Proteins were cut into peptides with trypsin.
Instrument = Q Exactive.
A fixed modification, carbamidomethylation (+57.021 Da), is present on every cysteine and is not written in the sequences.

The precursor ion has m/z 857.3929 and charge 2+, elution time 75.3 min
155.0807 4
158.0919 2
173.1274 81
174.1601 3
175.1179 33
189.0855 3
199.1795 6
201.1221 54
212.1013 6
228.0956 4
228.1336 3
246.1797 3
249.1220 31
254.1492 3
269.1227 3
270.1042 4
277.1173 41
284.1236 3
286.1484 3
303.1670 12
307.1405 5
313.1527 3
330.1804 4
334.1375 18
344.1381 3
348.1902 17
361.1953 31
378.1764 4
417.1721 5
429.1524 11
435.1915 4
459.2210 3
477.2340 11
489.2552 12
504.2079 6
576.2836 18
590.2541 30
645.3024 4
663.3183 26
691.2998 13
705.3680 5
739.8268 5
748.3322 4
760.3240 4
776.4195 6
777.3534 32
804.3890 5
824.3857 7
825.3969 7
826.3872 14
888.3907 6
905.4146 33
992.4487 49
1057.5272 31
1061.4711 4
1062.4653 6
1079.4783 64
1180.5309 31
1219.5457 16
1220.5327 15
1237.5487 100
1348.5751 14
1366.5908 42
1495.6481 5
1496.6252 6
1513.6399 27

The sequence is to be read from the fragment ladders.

Precursor record: m/z 857.3929 | charge 2+ | neutral mass 1712.771 Da.

y ladder, starting at 19.018 for water plus a proton, read from the C-terminus:
y1 175.1179: +156.1001 = R
y2 361.1953: +186.0774 = W
y3 489.2552: +128.0599 = Q
y4 576.2836: +87.0284 = S
y5 663.3183: +87.0347 = S
y6 777.3534: +114.0351 = N
y7 905.4146: +128.0612 = Q
y8 992.4487: +87.0341 = S
y9 1079.4783: +87.0296 = S
y10 1180.5309: +101.0526 = T
y11 1237.5487: +57.0178 = G
y12 1366.5908: +129.0421 = E
y13 1513.6399: +147.0491 = F
Delta mass, final y ion to intact peptide (MH+): 200.14 = residues left unassigned

The b series goes from the N-terminus, and its starting value is a proton (1.007):
b2 201.1221: +200.1148 = a gap that fits L/I + S, or T + V (order open)
b3 348.1902: +147.0681 = F
b4 477.2340: +129.0438 = E

These singly charged ions give only part of the sequence: [200.1148 Da]FEGTSSQNSSQWR.

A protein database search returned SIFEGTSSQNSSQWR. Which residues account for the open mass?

Gap 200.1148 -> SI (200.116)
Calculated mass 1712.775 Da; observed 1712.771 Da.

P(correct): 99%
Peak labels:
  175.1179 y1
  361.1953 y2
  489.2552 y3
  576.2836 y4
  663.3183 y5
  777.3534 y6
  905.4146 y7
  992.4487 y8
  1079.4783 y9
  1180.5309 y10
  1237.5487 y11
  1366.5908 y12
  1513.6399 y13
  201.1221 b2
  348.1902 b3
  477.2340 b4
  158.0919 y1-NH3
  645.3024 y5-H2O
  760.3240 y6-NH3
  888.3907 y7-NH3
  1061.4711 y9-H2O
  1062.4653 y9-NH3
  1219.5457 y11-H2O
  1220.5327 y11-NH3
  1348.5751 y12-H2O
  1495.6481 y13-H2O
  1496.6252 y13-NH3
  748.3322 y13-H2O++
  330.1804 b3-H2O
  459.2210 b4-H2O
  173.1274 a2
  189.0855 internal-TS
  249.1220 internal-FE-CO
  277.1173 internal-FE
  334.1375 internal-FEG
  417.1721 internal-SSQN